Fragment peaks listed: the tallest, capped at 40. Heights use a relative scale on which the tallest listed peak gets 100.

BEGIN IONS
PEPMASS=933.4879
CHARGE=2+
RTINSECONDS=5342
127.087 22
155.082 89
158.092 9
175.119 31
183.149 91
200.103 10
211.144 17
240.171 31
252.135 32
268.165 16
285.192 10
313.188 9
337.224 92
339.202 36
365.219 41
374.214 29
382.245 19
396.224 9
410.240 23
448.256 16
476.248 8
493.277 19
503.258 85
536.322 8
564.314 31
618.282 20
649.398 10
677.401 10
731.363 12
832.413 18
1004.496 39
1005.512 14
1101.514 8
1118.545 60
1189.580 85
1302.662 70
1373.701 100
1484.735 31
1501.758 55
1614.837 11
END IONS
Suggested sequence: PGPIQALANATTLDEAQR [99%]
PTMs: none
Elemental formula: C79H132N24O28
Theoretical neutral mass: 1864.9643 Da
Backbone bonds with an ion: 14 of 17
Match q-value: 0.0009
Neutral mass: 1864.961 Da
Labelled peaks:
| m/z | ion |
|---|---|
| 175.119 | y1+ |
| 374.214 | y3+ |
| 503.258 | y4+ |
| 618.282 | y5+ |
| 731.363 | y6+ |
| 832.413 | y7+ |
| 1004.496 | y9+ |
| 1118.545 | y10+ |
| 1189.580 | y11+ |
| 1302.662 | y12+ |
| 1373.701 | y13+ |
| 1501.758 | y14+ |
| 1614.837 | y15+ |
| 155.082 | b2+ |
| 252.135 | b3+ |
| 365.219 | b4+ |
| 493.277 | b5+ |
| 564.314 | b6+ |
| 677.401 | b7+ |
| 158.092 | y1-NH3+ |
| 1101.514 | y10-NH3+ |
| 1484.735 | y14-NH3+ |
| 476.248 | b5-NH3+ |
| 127.087 | a2+ |
| 337.224 | a4+ |
| 536.322 | a6+ |
| 183.149 | int(PI-CO) |
| 200.103 | int(QA) |
| 211.144 | int(PI) |
| 268.165 | int(GPI) |
| 313.188 | int(IQA) |
| 339.202 | int(PIQ) |
| 396.224 | int(GPIQ) |
| 410.240 | int(PIQA) |

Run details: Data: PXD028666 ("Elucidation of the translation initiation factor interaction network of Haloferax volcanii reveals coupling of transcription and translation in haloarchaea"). Organism of origin: Haloferax volcanii. The study maps the protein-protein interaction network of archaeal translation initiation factors and RNA polymerase subunits in Haloferax volcanii. N-terminally His6-tagged baits were overproduced in deletion or wild-type strains, affinity isolated under high salt, and co-isolated proteins identified by LC-MS/MS, with DHFR-overproducing and empty-vector strains as negative controls, in three biological replicates. Sample conditions: material: cytoplasmic extract, nickel affinity eluate; extract: His6-tag co-affinity isolation, tryptic digest. The digest was prepared with trypsin. The instrument was LTQ Orbitrap Velos, and the fragmentation method was HCD.